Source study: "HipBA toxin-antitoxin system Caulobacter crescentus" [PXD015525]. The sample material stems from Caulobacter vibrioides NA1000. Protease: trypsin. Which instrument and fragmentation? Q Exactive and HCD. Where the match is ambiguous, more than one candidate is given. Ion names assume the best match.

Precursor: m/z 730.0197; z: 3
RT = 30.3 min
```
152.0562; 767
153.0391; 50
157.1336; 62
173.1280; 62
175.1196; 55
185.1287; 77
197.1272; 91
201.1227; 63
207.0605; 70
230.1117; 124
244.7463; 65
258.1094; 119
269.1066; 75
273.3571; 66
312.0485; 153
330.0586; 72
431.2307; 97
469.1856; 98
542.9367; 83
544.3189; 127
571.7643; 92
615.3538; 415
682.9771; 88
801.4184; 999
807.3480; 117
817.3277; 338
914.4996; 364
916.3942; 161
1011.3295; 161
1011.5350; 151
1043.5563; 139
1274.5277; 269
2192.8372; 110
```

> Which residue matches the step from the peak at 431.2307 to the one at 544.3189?
The gap comes to 113.0882. The residue that fits is leucine or isoleucine (L/I), residue mass 113.0841.

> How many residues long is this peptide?
A total of 20 residues.

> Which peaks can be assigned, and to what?
- 175.1196: y1
- 431.2307: y4
- 544.3189: y5
- 615.3538: y6
- 801.4184: y8
- 914.4996: y9
- 1043.5563: y10
- 269.1066: b2
- 469.1856: b4
- 817.3277: b7
- 916.3942: b8
- 1274.5277: b11
- 157.1336: int IA-CO
- 173.1280: int VT-CO
- 185.1287: int IA
- 201.1227: int VT
- 230.1117: int TQ
- 258.1094: int QE

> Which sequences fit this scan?
MHAEYGQVTQEIADALNAAR
Assignment confidence: secure

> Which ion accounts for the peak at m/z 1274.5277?
The identity of the m/z 1274.5277 peak is b11: the first 11 residues (MHAEYGQVTQE), charge 1+.

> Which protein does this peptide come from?
S-adenosylmethionine:tRNA ribosyltransferase-isomerase (queA, B8GVF3), residues 244 to 263.